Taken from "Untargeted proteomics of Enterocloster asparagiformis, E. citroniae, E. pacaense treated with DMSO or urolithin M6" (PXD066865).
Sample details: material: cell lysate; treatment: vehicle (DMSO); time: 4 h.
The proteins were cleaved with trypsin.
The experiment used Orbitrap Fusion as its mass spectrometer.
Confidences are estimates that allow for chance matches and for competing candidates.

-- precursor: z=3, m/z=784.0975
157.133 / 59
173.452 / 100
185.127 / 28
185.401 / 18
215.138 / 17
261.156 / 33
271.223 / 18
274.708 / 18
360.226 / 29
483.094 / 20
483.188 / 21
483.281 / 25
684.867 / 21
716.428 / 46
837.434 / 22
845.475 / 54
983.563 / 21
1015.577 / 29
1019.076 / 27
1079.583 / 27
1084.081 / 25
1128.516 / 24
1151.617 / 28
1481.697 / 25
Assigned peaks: 261.16: y2, 360.23: y3, 716.43: y7, 845.48: y8, 1015.58: y10, 1019.08: y20²⁺, 185.13: b2, 1079.58: b10, 837.43: b17-H2O²⁺, 157.13: a2
First choice: ALESPLFHIAANAGLEGSVIVNK
P(correct): 90%
Modified residues: none
Theoretical neutral mass: 2349.2692 Da
Matched intensity: 48%
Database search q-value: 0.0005
Species: [Clostridium] asparagiforme
Neutral mass: 2349.271 Da